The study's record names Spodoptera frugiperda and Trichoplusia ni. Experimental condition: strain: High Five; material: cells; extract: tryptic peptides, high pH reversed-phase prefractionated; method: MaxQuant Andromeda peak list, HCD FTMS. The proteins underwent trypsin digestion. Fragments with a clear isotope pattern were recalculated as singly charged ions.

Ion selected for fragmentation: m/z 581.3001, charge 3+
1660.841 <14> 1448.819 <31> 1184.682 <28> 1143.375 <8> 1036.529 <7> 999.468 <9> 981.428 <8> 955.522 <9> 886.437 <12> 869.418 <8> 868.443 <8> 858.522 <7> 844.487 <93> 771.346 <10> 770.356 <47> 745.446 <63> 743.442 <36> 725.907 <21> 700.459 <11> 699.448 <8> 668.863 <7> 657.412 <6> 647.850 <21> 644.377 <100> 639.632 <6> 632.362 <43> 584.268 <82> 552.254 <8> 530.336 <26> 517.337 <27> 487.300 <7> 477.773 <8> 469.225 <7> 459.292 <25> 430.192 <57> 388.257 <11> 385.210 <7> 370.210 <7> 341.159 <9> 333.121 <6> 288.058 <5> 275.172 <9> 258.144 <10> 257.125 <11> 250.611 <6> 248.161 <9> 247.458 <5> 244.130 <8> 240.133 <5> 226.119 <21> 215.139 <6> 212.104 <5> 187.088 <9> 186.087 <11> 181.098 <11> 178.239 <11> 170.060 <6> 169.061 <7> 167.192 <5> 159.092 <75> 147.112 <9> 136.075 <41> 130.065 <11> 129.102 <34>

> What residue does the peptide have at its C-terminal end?
Lysine (K)

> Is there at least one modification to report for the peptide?
Modifications to report: none.

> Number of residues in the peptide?
16 residues long.

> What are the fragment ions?
147.112 = y1; 275.172 = y2; 388.257 = y3; 459.292 = y4; 530.336 = y5; 644.377 = y6; 743.442 = y7; 844.487 = y8; 244.130 = b2; 430.192 = b4; 584.268 = b6; 770.356 = b7; 999.468 = b9; 129.102 = y1-H2O; 258.144 = y2-NH3; 955.522 = y9-NH3; 477.773 = y9-H2O++; 647.850 = y12-H2O++; 226.119 = b2-H2O; 981.428 = b9-H2O; 186.087 = NA internal; 257.125 = NAA internal; 341.159 = PGW internal; 370.210 = NAAL internal; 159.092 = immonium W

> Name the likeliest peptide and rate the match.
DKADPGWQTVNAALQK
Confidence in the match: 0.99

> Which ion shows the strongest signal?
The ion y6 gives the peak at m/z 644.377; it corresponds to the last 6 residues (NAALQK), charge 1+.